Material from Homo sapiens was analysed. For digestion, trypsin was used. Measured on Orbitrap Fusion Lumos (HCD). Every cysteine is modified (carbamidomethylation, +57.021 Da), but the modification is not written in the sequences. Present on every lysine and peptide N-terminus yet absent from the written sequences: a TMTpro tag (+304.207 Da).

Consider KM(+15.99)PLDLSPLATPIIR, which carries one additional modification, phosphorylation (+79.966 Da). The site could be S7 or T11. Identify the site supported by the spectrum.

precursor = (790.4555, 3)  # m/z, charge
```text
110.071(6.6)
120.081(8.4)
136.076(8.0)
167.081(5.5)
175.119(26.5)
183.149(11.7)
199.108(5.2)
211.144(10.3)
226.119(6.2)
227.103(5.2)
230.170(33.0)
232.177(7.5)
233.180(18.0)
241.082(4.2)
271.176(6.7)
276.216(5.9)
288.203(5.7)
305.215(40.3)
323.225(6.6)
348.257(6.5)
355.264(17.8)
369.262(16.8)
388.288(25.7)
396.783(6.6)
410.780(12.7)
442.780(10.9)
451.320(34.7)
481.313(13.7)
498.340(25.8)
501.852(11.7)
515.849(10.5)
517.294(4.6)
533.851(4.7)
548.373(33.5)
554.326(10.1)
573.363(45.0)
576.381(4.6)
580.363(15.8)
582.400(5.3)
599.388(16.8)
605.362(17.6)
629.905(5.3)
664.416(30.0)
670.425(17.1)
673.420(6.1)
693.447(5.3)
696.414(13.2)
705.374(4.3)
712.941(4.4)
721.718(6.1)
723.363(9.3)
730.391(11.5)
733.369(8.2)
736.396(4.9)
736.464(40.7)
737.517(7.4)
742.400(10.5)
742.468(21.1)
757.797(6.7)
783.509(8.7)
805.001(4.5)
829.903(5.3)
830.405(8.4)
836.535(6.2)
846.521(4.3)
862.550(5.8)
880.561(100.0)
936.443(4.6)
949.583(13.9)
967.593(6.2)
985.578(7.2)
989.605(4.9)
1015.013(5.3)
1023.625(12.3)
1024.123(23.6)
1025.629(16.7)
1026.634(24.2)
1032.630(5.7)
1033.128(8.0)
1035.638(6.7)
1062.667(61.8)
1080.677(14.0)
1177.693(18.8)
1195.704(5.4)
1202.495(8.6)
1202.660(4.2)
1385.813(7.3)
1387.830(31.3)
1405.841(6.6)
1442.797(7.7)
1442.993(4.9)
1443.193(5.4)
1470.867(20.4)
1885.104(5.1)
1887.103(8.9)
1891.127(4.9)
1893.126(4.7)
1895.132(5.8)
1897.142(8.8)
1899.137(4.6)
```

The modified site is S7, giving KM(+15.99)PLDLS(+79.97)PLATPIIR. Ion evidence (y5 at 599.388, y6 at 670.425 and y8 at 880.561) fits S7, not T11.

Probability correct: 0.99
Marked peaks:
175.119 → y1
271.176 → y2-NH3
288.203 → y2
305.215 → cleaved tag
369.262 → b1++
442.780 → b2++
481.313 → y4-NH3
498.340 → y4
599.388 → y5
605.362 → b5++
670.425 → y6
696.414 → b7-H3PO4++
736.396 → b7-H2O++
737.517 → b1
757.797 → precursor-H3PO4+++
783.509 → y7
862.550 → y8-H2O
880.561 → y8
949.583 → y9-H3PO4
1062.667 → y10-H3PO4
1177.693 → y11-H3PO4
1387.830 → y13-H3PO4